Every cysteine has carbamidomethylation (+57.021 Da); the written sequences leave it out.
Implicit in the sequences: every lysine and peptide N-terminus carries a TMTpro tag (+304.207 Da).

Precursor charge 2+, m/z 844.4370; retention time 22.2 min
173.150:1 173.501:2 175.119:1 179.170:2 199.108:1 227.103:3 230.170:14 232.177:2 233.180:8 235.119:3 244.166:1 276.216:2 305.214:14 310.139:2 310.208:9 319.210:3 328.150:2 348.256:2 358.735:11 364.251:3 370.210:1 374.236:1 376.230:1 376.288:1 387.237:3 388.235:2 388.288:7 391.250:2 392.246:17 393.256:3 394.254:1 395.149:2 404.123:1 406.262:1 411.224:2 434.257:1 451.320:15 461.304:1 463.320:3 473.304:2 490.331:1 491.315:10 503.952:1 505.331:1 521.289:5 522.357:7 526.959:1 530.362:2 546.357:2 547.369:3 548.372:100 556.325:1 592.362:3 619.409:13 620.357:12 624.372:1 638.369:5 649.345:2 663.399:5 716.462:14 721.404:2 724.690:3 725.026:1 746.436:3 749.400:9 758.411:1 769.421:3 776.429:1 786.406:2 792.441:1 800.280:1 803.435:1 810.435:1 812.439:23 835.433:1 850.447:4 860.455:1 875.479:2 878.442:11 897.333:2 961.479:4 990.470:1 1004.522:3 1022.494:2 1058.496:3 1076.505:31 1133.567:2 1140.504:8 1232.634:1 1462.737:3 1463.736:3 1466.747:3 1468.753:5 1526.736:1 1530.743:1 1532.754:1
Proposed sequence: SVEEEM[Oxidation]DPK
Match confidence: very strong
Modified residues: oxidation on M6
Chemical formula: C59[13C]14H120N12[15N]4O26S
Precursor mass error: -2.2 ppm
Bond coverage: 8 of 8
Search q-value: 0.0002
Source protein: Calcium/calmodulin-dependent protein kinase type IV (Camk4, P13234)
Location: 443-451
Organism: Rattus norvegicus
Residues whose order the peaks leave open: none
Peak annotations:
451.320,y1
548.372,y2
663.399,y3
810.435,y4
392.246,b1
491.315,b2
620.357,b3
749.400,b4
878.442,b5
1140.504,b7
530.362,y2-H2O
746.436,y4-CH4SO
875.479,y5-CH4SO
1004.522,y6-CH4SO
1133.567,y7-CH4SO
1232.634,y8-CH4SO
473.304,b2-H2O
961.479,b6-CH4SO
1076.505,b7-CH4SO
364.251,a1
463.320,a2
592.362,a3
721.404,a4
850.447,a5
812.439,prec-CH4SO++
835.433,prec-H2O++
305.214,intact tag

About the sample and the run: The sample comes from Rattus norvegicus. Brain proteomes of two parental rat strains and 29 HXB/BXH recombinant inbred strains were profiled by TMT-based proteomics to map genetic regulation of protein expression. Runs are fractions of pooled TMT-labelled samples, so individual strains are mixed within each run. Recorded for this sample: material: whole brain. The protease here was trypsin. Spectra were recorded on Orbitrap Fusion using HCD fragmentation.